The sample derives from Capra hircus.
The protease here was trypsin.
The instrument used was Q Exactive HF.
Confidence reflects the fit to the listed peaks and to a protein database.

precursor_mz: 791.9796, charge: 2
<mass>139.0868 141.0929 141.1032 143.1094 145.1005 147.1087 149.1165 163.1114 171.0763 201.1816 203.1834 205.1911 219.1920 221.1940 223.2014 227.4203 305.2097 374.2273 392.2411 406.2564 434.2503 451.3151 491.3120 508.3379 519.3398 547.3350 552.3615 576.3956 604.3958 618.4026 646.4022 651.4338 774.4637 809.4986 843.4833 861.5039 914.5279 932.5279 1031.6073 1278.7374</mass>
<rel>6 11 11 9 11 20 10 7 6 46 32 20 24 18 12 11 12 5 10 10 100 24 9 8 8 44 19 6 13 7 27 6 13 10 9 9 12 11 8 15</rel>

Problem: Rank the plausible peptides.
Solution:
- [+304.2054]-EIVQSAVTK[+304.2054] (prob. 0.99)

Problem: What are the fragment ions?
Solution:
- whole tag, 305.2097
- a1, 406.2564
- b1, 434.2503
- y1, 451.3151
- a2, 519.3398
- b2, 547.3350
- y2, 552.3615
- a3, 618.4026
- b3, 646.4022
- y3, 651.4338
- b4, 774.4637
- y5, 809.4986
- b5-H2O, 843.4833
- b6-H2O, 914.5279
- b6, 932.5279
- b7, 1031.6073

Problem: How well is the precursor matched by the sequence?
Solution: Theoretical m/z 791.9848; mass error -6.6 ppm.

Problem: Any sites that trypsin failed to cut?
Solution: Zero missed sites.

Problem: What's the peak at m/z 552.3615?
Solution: For m/z 552.3615, the assignment is y2: the last 2 residues (TK), charge 1+.